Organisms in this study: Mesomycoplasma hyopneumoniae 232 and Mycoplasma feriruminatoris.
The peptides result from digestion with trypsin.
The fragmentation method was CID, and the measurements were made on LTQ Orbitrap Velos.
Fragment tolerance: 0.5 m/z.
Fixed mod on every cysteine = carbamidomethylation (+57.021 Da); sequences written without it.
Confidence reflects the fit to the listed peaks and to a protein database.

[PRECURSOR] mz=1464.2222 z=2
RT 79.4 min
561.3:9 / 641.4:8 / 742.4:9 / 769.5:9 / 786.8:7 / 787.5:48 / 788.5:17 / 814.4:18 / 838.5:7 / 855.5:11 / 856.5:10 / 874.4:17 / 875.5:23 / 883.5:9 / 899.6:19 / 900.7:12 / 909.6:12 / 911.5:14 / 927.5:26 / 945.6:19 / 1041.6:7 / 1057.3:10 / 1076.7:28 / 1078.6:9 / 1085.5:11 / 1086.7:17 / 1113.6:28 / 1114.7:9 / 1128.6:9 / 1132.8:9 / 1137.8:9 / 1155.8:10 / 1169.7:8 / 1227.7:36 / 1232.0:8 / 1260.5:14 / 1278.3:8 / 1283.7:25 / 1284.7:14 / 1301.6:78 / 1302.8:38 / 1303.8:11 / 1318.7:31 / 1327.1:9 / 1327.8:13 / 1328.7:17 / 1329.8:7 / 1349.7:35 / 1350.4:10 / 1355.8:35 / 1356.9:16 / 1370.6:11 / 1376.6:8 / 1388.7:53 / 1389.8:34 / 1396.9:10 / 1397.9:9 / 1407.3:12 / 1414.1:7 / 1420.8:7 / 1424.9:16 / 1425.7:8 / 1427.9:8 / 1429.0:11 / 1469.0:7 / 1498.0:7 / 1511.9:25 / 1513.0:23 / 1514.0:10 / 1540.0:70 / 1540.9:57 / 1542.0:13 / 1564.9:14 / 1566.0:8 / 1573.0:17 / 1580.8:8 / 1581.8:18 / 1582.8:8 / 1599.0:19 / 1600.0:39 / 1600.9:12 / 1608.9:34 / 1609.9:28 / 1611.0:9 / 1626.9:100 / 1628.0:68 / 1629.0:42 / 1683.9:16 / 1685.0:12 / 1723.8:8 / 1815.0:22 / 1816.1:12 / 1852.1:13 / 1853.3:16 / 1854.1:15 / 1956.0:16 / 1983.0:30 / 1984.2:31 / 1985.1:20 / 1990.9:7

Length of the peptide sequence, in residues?
Peptide length = 26 residues.

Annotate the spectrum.
561.3 → y5+
787.5 → y7+ +PE
874.4 → y8+ +S
945.6 → y9+ +A
1076.7 → y10+ +M
1301.6 → y12+ +PQ
1388.7 → y13+ +S
786.8 → y15++ +LA
1815.0 → y17+ +NQ
1349.7 → y24++
927.5 → b8+
1113.6 → b9+ +W
1227.7 → b10+ +N
1355.8 → b11+ +Q
1469.0 → b12+ +L
1540.0 → b13+ +A
1626.9 → b14+ +S
1852.1 → b16+ +PQ
1983.0 → b17+ +M
1278.3 → b23++
769.5 → y7-H2O+
909.6 → b8-H2O+
1608.9 → b14-H2O+
899.6 → a8+
1327.8 → a11+
1511.9 → a13+
788.5 → y7+ iso1
1114.7 → b9+ iso1
1302.8 → y12+ iso1
1356.9 → b11+ iso1
1389.8 → y13+ iso1
1540.9 → b13+ iso1
1628.0 → b14+ iso1
1816.1 → y17+ iso1
1984.2 → b17+ iso1

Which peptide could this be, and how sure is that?
TEREGQLIWNQLASPQMASPETSPEK [0.90]

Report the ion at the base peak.
m/z 1626.9 is due to b14+, that is, the first 14 residues (TEREGQLIWNQLAS), charge 1+.

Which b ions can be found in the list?
b8, b9, b10, b11, b12, b13, b14, b16, b17 and b23.

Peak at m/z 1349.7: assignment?
The ion y24++ accounts for m/z 1349.7: the last 24 residues (REGQLIWNQLASPQMASPETSPEK), charge 2+.

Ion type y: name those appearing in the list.
y5, y7, y8, y9, y10, y12, y13, y15, y17 and y24.